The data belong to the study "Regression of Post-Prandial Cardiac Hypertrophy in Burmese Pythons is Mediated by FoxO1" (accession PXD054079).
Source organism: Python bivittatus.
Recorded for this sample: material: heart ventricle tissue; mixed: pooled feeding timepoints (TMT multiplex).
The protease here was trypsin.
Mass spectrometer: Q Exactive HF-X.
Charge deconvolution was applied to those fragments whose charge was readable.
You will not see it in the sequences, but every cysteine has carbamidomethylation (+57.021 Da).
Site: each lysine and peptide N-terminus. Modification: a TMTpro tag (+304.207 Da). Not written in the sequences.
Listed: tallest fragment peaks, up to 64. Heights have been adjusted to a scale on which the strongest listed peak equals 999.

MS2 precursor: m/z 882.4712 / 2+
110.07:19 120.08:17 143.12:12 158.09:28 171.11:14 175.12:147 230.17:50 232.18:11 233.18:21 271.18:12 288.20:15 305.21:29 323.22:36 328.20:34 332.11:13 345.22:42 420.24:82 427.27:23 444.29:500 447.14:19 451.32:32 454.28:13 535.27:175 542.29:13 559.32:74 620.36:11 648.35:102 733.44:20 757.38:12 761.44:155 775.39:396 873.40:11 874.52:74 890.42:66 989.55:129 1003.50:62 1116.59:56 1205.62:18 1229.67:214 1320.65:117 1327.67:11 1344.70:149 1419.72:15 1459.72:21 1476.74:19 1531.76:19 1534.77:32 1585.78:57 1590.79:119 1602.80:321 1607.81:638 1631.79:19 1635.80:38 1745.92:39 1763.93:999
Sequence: DDLLIDSEDVGIR - 0.99
Formula: C69[13C]7H127N17[15N]2O28 | Monoisotopic mass: 1762.9273 Da | Mass error: +0.3 ppm | Explained intensity: 72% | Bonds covered: 11 of 12 | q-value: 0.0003 | Residues the ladder does not order: S7-E8
Interpreted peaks: 1763.93 is parent+; 444.29 is y4+; 775.39 is y7+; 1229.67 is y11+; 535.27 is b2+; 761.44 is b4+; 1344.70 is y12+; 175.12 is y1+; 989.55 is b6+; 1320.65 is b9+; 648.35 is b3+; 420.24 is b1+; 559.32 is y5+; 874.52 is b5+; 890.42 is y8+; 1003.50 is y9+; 1116.59 is y10+; 345.22 is y3+; 328.20 is y3-NH3+; 305.21 is tag ion; 158.09 is y1-NH3+; 427.27 is y4-NH3+; 733.44 is a4+; 1476.74 is b11+; 447.14 is internal-DSED; 1205.62 is b8+; 288.20 is y2+; 1419.72 is b10+; 171.11 is internal-GI; 542.29 is y5-NH3+; 332.11 is internal-DSE; 271.18 is y2-NH3+; 143.12 is internal-GI-CO; 757.38 is y7-H2O+; 873.40 is y8-NH3+; 620.36 is a3+; 1327.67 is y12-NH3+